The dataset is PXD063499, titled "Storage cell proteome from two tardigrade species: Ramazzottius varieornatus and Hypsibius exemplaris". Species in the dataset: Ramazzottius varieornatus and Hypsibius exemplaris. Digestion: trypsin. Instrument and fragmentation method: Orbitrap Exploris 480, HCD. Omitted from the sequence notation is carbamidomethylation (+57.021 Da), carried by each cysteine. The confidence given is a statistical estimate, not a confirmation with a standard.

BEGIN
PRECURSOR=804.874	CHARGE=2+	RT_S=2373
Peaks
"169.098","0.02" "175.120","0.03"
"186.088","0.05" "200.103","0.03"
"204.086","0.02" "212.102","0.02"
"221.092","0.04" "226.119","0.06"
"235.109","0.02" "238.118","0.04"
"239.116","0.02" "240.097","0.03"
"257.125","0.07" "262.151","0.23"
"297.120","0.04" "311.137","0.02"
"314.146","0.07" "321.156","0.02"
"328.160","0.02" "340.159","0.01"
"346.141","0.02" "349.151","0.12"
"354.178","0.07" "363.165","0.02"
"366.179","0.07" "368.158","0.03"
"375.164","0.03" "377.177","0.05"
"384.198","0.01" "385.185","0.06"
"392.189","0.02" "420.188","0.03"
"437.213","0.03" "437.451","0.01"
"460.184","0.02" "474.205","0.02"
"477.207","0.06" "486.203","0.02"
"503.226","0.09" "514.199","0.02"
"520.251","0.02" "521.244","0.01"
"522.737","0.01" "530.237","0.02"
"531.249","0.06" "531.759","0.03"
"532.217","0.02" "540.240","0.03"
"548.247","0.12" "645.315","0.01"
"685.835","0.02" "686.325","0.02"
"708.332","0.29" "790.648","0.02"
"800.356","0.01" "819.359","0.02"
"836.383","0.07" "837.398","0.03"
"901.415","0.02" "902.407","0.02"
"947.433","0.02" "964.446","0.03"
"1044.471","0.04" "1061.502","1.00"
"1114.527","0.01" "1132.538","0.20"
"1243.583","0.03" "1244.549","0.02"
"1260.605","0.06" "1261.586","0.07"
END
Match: YGQQAPQQPAYDSR (high, 99%)
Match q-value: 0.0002
Source protein: Fibronectin type-III domain-containing protein (RvY_05668-1, A0A1D1V1E8)
Location: 208-221
Observed mass: 1607.733 Da
Stretches of unproven order: Y1-G2, P9-A10
Ion assignments: y_9 1061.502, y_6 708.332, y_2 262.151, y_10 1132.538, b_3 349.151, b_5 548.247, y_7 836.383, int GQQ 314.146, int QQ 257.125, int PQQ 354.178, b_4 477.207, y_11 1260.605, int GQQA 385.185, y_9++ 531.249, int PQ 226.119, int GQ 186.088, y_3 377.177, b_2 221.092, y_9-NH3 1044.471, int QA 200.103, y_8 964.446, y_4 540.240, y_1 175.120, y_11-NH3 1243.583, b_8 901.415, int AY 235.109, b_4-NH3 460.184, b_5-H2O 530.237, a_3 321.156, int AP 169.098, y_8-NH3 947.433, int QQA 328.160, y_12-NH3++ 686.325, y_7-NH3 819.359, a_5 520.251, y_10-H2O 1114.527, y_9-NH3++ 522.737